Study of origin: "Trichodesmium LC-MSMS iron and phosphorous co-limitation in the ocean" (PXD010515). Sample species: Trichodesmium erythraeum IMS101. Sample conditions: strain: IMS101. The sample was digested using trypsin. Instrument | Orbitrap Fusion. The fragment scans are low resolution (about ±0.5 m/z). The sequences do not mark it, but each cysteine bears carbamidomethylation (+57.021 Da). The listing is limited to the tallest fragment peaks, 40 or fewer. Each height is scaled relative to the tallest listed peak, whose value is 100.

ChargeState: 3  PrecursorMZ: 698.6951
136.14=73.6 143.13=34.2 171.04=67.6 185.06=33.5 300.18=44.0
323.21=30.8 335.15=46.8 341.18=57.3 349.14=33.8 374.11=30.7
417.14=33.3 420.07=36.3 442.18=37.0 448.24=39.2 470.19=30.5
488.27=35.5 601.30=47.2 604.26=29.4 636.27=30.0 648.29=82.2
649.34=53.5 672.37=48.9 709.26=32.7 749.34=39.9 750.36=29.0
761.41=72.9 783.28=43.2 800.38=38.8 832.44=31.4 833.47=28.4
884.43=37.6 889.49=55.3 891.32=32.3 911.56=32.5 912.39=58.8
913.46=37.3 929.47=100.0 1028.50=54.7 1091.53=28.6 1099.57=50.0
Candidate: YGQAIATDAINSGALAEISTK (confident)
Elemental formula: C90H148N24O33 | Matched intensity: 30% | Bond coverage: 10 of 20 | Protein: Aminotransferase (Tery_3688, Q10YC5) | Taxon: Trichodesmium erythraeum | Measured neutral mass: 2093.063 Da
Annotated peaks: 136.14 is immonium Y, 335.15 is y3, 349.14 is b3, 420.07 is b4, 448.24 is y4, 604.26 is b6, 648.29 is y6, 761.41 is y7, 832.44 is y8, 889.49 is y9, 891.32 is b9